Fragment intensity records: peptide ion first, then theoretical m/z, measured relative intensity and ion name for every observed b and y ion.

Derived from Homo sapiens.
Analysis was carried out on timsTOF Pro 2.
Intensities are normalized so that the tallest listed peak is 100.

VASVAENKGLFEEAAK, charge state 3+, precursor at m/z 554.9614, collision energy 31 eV
mz:1306.664, rel_int:39, ann:y12
mz:1245.647, rel_int:42, ann:b12
mz:1106.584, rel_int:19, ann:y10
mz:992.541, rel_int:66, ann:y9
mz:864.446, rel_int:88, ann:y8
mz:856.452, rel_int:19, ann:b9
mz:807.425, rel_int:22, ann:y7
mz:799.431, rel_int:17, ann:b8
mz:782.404, rel_int:47, ann:y15^2+
mz:746.886, rel_int:100, ann:y14^2+
mz:723.367, rel_int:76, ann:b14^2+
mz:703.370, rel_int:100, ann:y13^2+
mz:694.341, rel_int:53, ann:y6
mz:653.836, rel_int:17, ann:y12^2+
mz:553.796, rel_int:71, ann:y10^2+
mz:547.272, rel_int:75, ann:y5
mz:400.219, rel_int:36, ann:b8^2+
mz:289.187, rel_int:36, ann:y3
mz:258.145, rel_int:64, ann:b3

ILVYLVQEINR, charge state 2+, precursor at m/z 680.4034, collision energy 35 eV
mz:1246.715, rel_int:60, ann:y10
mz:1133.631, rel_int:60, ann:y9
mz:1034.563, rel_int:77, ann:y8
mz:958.561, rel_int:30, ann:b8
mz:871.500, rel_int:41, ann:y7
mz:758.416, rel_int:57, ann:y6
mz:659.347, rel_int:31, ann:y5
mz:602.391, rel_int:64, ann:b5
mz:531.289, rel_int:83, ann:y4
mz:489.307, rel_int:16, ann:b4
mz:402.246, rel_int:34, ann:y3
mz:326.244, rel_int:86, ann:b3
mz:289.162, rel_int:100, ann:y2
mz:227.175, rel_int:64, ann:b2

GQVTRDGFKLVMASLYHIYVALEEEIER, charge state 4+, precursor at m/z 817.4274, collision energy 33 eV
mz:1425.728, rel_int:39, ann:b25^2+
mz:1250.626, rel_int:62, ann:y10
mz:1203.641, rel_int:75, ann:y20^2+
mz:1175.622, rel_int:57, ann:b21^2+
mz:1140.104, rel_int:46, ann:b20^2+
mz:1139.593, rel_int:33, ann:y19^2+
mz:1087.563, rel_int:18, ann:y9
mz:1083.051, rel_int:44, ann:y18^2+
mz:1033.517, rel_int:43, ann:y17^2+
mz:989.516, rel_int:34, ann:b9
mz:988.495, rel_int:16, ann:y8
mz:967.997, rel_int:66, ann:y16^2+
mz:952.496, rel_int:38, ann:b17^2+
mz:932.478, rel_int:74, ann:y15^2+
mz:917.457, rel_int:54, ann:y7
mz:883.967, rel_int:38, ann:b16^2+
mz:861.421, rel_int:46, ann:b8
mz:804.373, rel_int:97, ann:y6
mz:750.888, rel_int:33, ann:y12^2+
mz:745.893, rel_int:43, ann:b14^2+
mz:702.377, rel_int:21, ann:b13^2+
mz:682.359, rel_int:51, ann:y11^2+
mz:675.331, rel_int:80, ann:y5
mz:666.858, rel_int:100, ann:b12^2+
mz:657.331, rel_int:49, ann:b6
mz:625.817, rel_int:89, ann:y10^2+
mz:601.338, rel_int:100, ann:b11^2+
mz:551.804, rel_int:77, ann:b10^2+
mz:546.288, rel_int:64, ann:y4
mz:495.262, rel_int:36, ann:b9^2+
mz:417.246, rel_int:61, ann:y3

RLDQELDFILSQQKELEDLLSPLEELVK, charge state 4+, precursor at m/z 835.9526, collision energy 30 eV
mz:1243.668, rel_int:25, ann:b10
mz:1214.142, rel_int:26, ann:b20^2+
mz:1157.600, rel_int:36, ann:b19^2+
mz:1101.058, rel_int:56, ann:b18^2+
mz:1043.544, rel_int:70, ann:b17^2+
mz:1027.603, rel_int:49, ann:y9
mz:1017.500, rel_int:50, ann:b8
mz:979.023, rel_int:15, ann:b16^2+
mz:922.481, rel_int:27, ann:b15^2+
mz:914.519, rel_int:100, ann:y8
mz:857.960, rel_int:43, ann:b14^2+
mz:827.487, rel_int:65, ann:y7
mz:755.405, rel_int:25, ann:b6
mz:665.854, rel_int:48, ann:b11^2+
mz:642.321, rel_int:55, ann:b5
mz:622.338, rel_int:45, ann:b10^2+
mz:617.350, rel_int:15, ann:y5
mz:565.796, rel_int:48, ann:b9^2+
mz:514.305, rel_int:12, ann:y9^2+
mz:488.308, rel_int:44, ann:y4
mz:457.763, rel_int:93, ann:y8^2+
mz:414.247, rel_int:68, ann:y7^2+

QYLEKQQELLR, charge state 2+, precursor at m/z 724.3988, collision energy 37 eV
mz:1156.668, rel_int:65, ann:y9
mz:1043.584, rel_int:35, ann:y8
mz:914.542, rel_int:17, ann:y7
mz:790.409, rel_int:40, ann:b6
mz:786.447, rel_int:14, ann:y6
mz:662.351, rel_int:32, ann:b5
mz:658.388, rel_int:17, ann:y5
mz:405.213, rel_int:60, ann:b3
mz:401.287, rel_int:49, ann:y3
mz:292.129, rel_int:100, ann:b2
mz:288.203, rel_int:97, ann:y2

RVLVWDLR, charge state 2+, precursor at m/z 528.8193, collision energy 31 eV
mz:900.530, rel_int:16, ann:y7
mz:801.462, rel_int:5, ann:y6
mz:769.436, rel_int:76, ann:b6
mz:688.378, rel_int:22, ann:y5
mz:589.309, rel_int:16, ann:y4
mz:468.329, rel_int:20, ann:b4
mz:403.230, rel_int:21, ann:y3
mz:288.203, rel_int:100, ann:y2
mz:256.177, rel_int:23, ann:b2

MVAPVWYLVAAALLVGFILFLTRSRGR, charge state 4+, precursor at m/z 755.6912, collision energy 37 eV
mz:1261.742, rel_int:45, ann:y22^2+
mz:1201.644, rel_int:17, ann:b11
mz:1168.702, rel_int:14, ann:y21^2+
mz:1087.170, rel_int:67, ann:y20^2+
mz:1030.628, rel_int:58, ann:y19^2+
mz:992.575, rel_int:89, ann:y8
mz:981.094, rel_int:66, ann:y18^2+
mz:960.501, rel_int:13, ann:b8
mz:945.575, rel_int:71, ann:y17^2+
mz:910.057, rel_int:14, ann:y16^2+
mz:874.538, rel_int:79, ann:y15^2+
mz:847.417, rel_int:33, ann:b7
mz:817.996, rel_int:30, ann:y14^2+
mz:761.454, rel_int:82, ann:y13^2+
mz:711.920, rel_int:50, ann:y12^2+
mz:684.354, rel_int:49, ann:b6
mz:683.409, rel_int:33, ann:y11^2+
mz:631.375, rel_int:34, ann:y5
mz:498.274, rel_int:28, ann:b5
mz:423.257, rel_int:100, ann:y7^2+
mz:231.116, rel_int:49, ann:b2